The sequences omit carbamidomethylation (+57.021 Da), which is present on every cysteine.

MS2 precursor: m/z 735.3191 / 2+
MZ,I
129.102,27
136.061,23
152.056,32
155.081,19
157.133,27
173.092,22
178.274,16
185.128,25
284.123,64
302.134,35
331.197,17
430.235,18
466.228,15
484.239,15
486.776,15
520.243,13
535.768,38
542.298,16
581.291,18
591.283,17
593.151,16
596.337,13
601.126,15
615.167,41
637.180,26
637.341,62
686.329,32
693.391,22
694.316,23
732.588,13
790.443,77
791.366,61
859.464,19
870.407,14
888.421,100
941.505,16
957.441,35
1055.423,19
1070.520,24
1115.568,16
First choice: ATEIS[Phospho]PPPVS[Phospho]PSK [0.95]
Explained intensity: 61%
Cleavages seen: 7 of 12
Neutral mass: 1468.624 Da
Order taken from the database: A1-T2, P8-S10, P11-K13
Fragment ions: y(8) at 888.421 | y(8)-H3PO4 at 790.443 | b(3)-H2O at 284.123 | y(7) at 791.366 | y(10)-H3PO4++ at 535.768 | b(3) at 302.134 | y(9)-H3PO4 at 957.441 | precursor-H3PO4++ at 686.329 | y(1)-H2O at 129.102 | y(10)-H3PO4 at 1070.520 | y(6) at 694.316 | y(7)-H3PO4 at 693.391 | b(2) at 173.092 | y(9) at 1055.423 | b(2)-H2O at 155.081 | b(6)-H3PO4 at 581.291 | y(3) at 331.197 | b(5)-H3PO4 at 484.239 | y(8)-H2O at 870.407 | y(6)-H3PO4 at 596.337

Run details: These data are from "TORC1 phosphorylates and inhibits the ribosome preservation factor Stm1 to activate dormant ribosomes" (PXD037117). Organisms in this study: Saccharomyces cerevisiae and Homo sapiens. Recorded for this sample: extract: phosphopeptides (Fe(III)-IMAC enrichment). For these measurements the instrument was Orbitrap Fusion Lumos.